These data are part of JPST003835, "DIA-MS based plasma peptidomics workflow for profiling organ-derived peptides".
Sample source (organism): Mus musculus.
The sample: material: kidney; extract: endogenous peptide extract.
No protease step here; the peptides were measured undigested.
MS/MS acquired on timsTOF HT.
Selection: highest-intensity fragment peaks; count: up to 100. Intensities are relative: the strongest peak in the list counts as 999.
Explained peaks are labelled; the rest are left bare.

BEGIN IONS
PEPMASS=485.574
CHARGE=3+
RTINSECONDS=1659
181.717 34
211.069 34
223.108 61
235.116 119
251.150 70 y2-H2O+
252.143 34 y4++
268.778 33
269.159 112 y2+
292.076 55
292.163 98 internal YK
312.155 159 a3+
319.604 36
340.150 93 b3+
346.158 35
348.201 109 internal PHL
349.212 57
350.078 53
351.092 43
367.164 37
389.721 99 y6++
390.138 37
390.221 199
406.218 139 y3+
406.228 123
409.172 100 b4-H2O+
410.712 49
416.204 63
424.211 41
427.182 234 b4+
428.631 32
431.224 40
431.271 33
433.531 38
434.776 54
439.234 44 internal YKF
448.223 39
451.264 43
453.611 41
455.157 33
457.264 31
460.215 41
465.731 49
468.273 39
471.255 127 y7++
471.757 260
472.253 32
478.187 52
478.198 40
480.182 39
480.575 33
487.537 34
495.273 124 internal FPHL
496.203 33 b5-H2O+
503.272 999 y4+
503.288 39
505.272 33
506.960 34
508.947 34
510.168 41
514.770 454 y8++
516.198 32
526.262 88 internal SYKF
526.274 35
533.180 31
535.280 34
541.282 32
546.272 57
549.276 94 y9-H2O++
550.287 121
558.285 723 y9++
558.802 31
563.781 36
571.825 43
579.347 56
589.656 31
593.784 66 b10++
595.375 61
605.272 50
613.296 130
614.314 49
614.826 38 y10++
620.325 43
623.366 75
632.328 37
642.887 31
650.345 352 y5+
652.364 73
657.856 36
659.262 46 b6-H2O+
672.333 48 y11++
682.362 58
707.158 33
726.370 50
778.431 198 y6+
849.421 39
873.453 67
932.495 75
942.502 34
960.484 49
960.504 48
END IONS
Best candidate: [Gln->pyro-Glu]-QDLSSYKFPHLH (99%)
Share of listed intensity explained: 55%
Bond coverage: 10 of 11
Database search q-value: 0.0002
Protein: Acyl-coenzyme A synthetase ACSM2, mitochondrial (Acsm2, Q8K0L3)
Species: Mus musculus
Neutral mass: 1453.700 Da